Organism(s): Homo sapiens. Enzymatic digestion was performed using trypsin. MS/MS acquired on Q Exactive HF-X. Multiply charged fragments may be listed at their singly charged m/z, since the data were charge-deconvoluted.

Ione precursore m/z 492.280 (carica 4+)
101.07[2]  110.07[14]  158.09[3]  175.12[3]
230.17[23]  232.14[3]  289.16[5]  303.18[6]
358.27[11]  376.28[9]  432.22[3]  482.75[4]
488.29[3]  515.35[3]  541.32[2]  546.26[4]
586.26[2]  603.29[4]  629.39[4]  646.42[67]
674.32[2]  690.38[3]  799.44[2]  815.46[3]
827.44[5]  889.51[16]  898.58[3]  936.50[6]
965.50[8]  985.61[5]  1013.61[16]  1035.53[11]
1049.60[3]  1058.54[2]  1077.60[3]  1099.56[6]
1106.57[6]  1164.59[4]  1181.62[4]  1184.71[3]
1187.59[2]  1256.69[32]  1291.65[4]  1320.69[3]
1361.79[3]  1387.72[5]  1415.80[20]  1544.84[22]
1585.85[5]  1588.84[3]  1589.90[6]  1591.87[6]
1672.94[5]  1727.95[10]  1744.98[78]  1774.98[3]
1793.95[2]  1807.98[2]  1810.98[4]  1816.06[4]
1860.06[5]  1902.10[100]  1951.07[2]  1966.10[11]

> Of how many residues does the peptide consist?
11 amino acid residues.

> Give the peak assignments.
376.28 [y_1] | 646.42 [y_4] | 889.51 [y_6] | 1361.79 [y_8] | 1589.90 [y_10] | 1077.60 [b_5] | 1320.69 [b_7] | 358.27 [y_1-H2O] | 515.35 [y_2-NH3] | 629.39 [y_4-NH3] | 541.32 [b_3-CH4SO] | 898.58 [b_4-CH4SO] | 1013.61 [b_5-CH4SO] | 1256.69 [b_7-CH4SO] | 1049.60 [a_5] | 1966.10 [parent] | 101.07 [immonium Q] | 230.17 [whole tag]

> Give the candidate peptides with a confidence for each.
[TMT6plex]-M[Oxidation]VEK[TMT6plex]DQDGGRK[TMT6plex] (prob. 99%)

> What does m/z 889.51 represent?
The ion at m/z 889.51 is y_6, corresponding to the last 6 residues (QDGGRK), charge 1+.